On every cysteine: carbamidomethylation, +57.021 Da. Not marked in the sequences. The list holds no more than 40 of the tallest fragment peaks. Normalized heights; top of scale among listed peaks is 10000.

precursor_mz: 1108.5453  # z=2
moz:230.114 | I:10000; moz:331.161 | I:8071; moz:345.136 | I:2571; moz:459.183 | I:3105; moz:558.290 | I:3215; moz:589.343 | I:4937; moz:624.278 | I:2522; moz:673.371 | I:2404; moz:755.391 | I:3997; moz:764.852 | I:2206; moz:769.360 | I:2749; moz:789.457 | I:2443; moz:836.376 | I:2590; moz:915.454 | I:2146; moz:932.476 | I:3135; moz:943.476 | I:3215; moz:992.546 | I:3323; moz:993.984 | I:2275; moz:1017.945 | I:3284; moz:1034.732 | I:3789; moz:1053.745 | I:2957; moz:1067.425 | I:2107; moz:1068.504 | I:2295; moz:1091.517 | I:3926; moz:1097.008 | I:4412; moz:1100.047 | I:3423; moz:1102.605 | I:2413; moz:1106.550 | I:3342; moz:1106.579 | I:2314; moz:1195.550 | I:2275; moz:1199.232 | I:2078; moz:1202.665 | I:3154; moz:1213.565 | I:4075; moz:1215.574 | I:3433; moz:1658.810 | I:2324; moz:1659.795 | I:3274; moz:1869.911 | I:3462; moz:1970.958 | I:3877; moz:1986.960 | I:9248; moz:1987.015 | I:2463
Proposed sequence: QSENPQTTDIVANFINLTPN - fairly high
PTMs: none
Precursor error: +0.2 ppm
Matched intensity: 40%
Bonds covered: 8 of 19
Specificity: one end was not made by the enzyme
Stretches of unproven order: Q1-E3, P5-I10, N13-I15, N16-L17, P19-N20
Interpreted peaks: 230.11 -> y2 | 331.16 -> y3 | 558.29 -> y5 | 932.48 -> y8 | 1102.61 -> y10 | 345.14 -> b3 | 459.18 -> b4 | 1213.57 -> b11 | 1658.81 -> b15 | 1986.96 -> b18 | 915.45 -> y8-17 | 1195.55 -> b11-18 | 1100.05 -> precursor-17^2

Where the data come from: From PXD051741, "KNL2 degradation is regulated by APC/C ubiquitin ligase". In terms of species, the sample is from Arabidopsis thaliana. The sample: extract: IgG bead affinity purification, in-gel tryptic digest. Proteolytic enzyme: trypsin. The measurements were made on maXis.